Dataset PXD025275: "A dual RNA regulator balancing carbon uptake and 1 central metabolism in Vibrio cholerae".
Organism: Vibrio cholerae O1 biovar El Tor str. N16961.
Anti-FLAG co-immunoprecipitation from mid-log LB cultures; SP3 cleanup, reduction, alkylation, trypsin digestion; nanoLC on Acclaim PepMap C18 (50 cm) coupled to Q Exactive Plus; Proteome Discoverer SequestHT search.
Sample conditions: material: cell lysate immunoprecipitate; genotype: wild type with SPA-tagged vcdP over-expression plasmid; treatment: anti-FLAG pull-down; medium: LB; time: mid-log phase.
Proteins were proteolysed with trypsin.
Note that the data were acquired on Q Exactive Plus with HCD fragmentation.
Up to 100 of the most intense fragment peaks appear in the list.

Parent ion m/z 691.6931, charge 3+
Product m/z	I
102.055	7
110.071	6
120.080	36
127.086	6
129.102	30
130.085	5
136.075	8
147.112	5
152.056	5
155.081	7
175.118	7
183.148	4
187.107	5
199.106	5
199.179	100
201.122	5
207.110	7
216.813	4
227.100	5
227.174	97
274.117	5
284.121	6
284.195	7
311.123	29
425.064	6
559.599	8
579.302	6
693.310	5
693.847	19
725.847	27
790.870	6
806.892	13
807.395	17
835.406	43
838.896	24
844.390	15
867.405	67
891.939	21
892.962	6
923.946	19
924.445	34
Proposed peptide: LLIGPEGGLSAEEIDM[+15.9949]TRR 90%
Chemical formula: C87H149N25O31S
From protein: Ribosomal RNA small subunit methyltransferase E (VC_0469, Q9KUP6)
Position in protein: 191-209
Residues whose order the peaks leave open: P5-E6, G7-D15, M16-R18
Interpreted peaks: 175.118 is y1, 579.302 is y4, 725.847 is y13++, 838.896 is y15++, 867.405 is y16++, 923.946 is y17++, 227.174 is b2, 693.847 is y13-CH4SO++, 806.892 is y15-CH4SO++, 835.406 is y16-CH4SO++, 199.179 is a2, 127.086 is internal GP-CO, 155.081 is internal GP, 199.106 is internal PE-CO, 201.122 is internal LS, 227.100 is internal PE, 284.121 is internal GPE, 284.195 is internal LIG, 102.055 is imm E, 807.395 is y15-CH4SO++ 13C, 924.445 is y17++ 13C